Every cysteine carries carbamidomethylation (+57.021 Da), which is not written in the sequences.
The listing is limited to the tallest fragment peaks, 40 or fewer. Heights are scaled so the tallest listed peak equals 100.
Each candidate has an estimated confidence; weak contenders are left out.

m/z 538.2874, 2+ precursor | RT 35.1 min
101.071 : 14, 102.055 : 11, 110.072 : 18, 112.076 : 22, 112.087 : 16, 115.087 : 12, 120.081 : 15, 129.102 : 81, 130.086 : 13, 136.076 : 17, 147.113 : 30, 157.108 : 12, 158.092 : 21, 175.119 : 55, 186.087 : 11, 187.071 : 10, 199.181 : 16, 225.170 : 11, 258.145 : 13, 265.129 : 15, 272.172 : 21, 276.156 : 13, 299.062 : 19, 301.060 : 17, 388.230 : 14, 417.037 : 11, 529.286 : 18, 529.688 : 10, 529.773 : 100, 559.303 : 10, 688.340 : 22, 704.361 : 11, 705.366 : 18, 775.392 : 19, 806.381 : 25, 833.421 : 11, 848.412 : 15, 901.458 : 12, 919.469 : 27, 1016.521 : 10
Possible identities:
1. RLSAMEK(+27.99)GR [90%]
Modifications: formylation on K7 | Theoretical neutral mass: 1074.5604 Da | Matched intensity: 42% | Protein's organism: Mus musculus
Explained peaks: p-NH3++ 529.773; y1 175.119; y8 919.469; y7 806.381; b6 688.340; y1-NH3 158.092; p-H2O++ 529.286; imm. R-NH3 112.087; y3 388.230; b8 901.458; y1-H2O 157.108; imm. E 102.055; b5 559.303

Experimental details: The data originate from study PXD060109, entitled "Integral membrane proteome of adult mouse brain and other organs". Sample source (organism): Mus musculus. Enzymatic digestion was performed using trypsin.